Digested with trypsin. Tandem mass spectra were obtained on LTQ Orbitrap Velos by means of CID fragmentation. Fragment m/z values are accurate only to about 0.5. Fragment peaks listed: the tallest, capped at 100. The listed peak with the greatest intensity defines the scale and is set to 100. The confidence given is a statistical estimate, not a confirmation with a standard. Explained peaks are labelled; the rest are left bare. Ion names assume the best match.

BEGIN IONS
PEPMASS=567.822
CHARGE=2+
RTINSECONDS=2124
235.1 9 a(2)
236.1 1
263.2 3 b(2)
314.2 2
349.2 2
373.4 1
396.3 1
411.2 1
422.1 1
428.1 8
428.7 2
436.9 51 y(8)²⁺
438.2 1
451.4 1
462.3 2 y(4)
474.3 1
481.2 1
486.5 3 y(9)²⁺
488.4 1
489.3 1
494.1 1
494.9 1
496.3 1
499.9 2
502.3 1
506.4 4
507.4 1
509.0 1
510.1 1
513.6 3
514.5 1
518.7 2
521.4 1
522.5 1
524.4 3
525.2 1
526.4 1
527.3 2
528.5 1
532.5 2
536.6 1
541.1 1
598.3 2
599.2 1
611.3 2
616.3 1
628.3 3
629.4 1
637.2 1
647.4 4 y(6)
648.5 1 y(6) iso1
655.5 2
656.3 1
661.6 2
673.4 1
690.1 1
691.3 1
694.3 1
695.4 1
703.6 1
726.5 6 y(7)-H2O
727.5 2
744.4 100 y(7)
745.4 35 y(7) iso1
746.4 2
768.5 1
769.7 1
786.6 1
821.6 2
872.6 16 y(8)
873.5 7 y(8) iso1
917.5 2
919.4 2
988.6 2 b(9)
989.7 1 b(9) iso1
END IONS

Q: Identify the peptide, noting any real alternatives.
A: YVKPGQIMAK
Confidence in the match: 99%

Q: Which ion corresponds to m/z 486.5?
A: That peak, m/z 486.5, is y(9)²⁺: the last 9 residues (VKPGQIMAK), charge 2+.